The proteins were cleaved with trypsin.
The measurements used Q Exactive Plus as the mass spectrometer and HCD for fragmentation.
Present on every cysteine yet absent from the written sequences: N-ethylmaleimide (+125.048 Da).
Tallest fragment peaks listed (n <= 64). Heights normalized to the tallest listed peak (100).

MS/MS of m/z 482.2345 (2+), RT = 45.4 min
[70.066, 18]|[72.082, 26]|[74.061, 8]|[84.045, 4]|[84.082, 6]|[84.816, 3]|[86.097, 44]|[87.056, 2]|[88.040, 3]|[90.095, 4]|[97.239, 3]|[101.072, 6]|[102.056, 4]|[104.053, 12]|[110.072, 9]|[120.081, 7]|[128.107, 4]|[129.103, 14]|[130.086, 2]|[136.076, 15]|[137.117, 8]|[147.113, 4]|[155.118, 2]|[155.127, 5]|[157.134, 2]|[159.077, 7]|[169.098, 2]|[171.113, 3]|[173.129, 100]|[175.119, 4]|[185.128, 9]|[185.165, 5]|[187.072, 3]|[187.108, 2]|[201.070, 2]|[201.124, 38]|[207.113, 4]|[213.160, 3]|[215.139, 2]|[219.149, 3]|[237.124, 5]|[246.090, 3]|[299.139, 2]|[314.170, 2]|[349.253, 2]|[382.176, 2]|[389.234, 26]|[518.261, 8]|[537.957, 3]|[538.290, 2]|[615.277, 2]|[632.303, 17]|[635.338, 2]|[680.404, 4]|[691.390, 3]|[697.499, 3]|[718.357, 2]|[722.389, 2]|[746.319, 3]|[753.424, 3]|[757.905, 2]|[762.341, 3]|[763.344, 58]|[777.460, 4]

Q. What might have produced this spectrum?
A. TVMNGFER[Label:13C(6)15N(4)]
Assignment confidence: 99%

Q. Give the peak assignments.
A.
72.082 → imm. V
74.061 → a1
84.045 → imm. E-H2O
87.056 → imm. N
102.056 → imm. E
104.053 → imm. M
120.081 → imm. F
173.129 → a2
185.128 → y1
201.124 → b2
246.090 → internal MN
314.170 → y2
382.176 → y6^2+
518.261 → y4
615.277 → y5-NH3
632.303 → y5
746.319 → y6-NH3
763.344 → y6

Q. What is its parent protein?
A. choline-phosphate cytidylyltransferase (Pcyt1, Q7K4C7), residues 254 to 261 (shared; other genes: 1).

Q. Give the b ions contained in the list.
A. b2.

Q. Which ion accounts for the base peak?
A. What appears at m/z 173.129 is a2, namely the first 2 residues (TV), charge 1+, minus CO.